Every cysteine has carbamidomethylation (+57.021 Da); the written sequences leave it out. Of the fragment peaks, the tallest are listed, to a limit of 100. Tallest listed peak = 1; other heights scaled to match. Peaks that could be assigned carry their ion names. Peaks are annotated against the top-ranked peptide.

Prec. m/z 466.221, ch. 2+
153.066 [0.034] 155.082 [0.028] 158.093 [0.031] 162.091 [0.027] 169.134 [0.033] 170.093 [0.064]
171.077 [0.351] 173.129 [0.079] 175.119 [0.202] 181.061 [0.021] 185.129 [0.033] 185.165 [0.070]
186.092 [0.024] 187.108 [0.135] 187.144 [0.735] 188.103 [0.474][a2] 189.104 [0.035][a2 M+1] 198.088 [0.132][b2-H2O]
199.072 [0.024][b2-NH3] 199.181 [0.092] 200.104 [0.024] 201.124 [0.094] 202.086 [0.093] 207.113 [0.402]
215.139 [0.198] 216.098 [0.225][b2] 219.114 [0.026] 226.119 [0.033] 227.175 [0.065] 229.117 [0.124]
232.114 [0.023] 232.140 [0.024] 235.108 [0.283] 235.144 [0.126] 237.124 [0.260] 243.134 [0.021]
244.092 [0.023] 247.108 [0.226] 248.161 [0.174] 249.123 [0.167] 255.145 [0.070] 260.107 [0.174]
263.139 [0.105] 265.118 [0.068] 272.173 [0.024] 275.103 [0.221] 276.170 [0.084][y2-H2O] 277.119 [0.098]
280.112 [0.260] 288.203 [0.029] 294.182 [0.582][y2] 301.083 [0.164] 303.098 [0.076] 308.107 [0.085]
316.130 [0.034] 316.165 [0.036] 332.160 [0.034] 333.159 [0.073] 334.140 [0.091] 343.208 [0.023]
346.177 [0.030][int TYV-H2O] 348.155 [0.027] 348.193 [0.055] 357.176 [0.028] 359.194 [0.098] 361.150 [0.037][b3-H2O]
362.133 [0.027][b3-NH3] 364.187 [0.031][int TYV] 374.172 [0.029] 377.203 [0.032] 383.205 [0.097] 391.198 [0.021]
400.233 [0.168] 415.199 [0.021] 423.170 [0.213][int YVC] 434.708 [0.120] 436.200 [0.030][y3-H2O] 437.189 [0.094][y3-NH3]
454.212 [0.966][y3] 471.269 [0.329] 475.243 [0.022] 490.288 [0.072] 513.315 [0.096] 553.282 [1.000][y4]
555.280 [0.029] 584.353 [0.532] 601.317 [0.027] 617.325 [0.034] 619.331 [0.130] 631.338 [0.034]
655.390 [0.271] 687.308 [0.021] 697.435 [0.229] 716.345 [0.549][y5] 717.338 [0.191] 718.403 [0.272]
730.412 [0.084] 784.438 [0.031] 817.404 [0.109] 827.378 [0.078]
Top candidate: NTYVCFK [secure, 99%]
Modified residues: only the fixed ones
Elemental formula: C42H62N10O12S
Theoretical neutral mass: 930.4269 Da
Intensity explained: 33%
Bonds covered: 4 of 6
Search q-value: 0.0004
Residues the ladder does not order: N1-T2, F6-K7

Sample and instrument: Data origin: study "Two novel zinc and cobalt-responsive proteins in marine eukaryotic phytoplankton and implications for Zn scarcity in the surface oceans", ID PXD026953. Protein digestion was performed with trypsin. Instrument of acquisition: Q Exactive.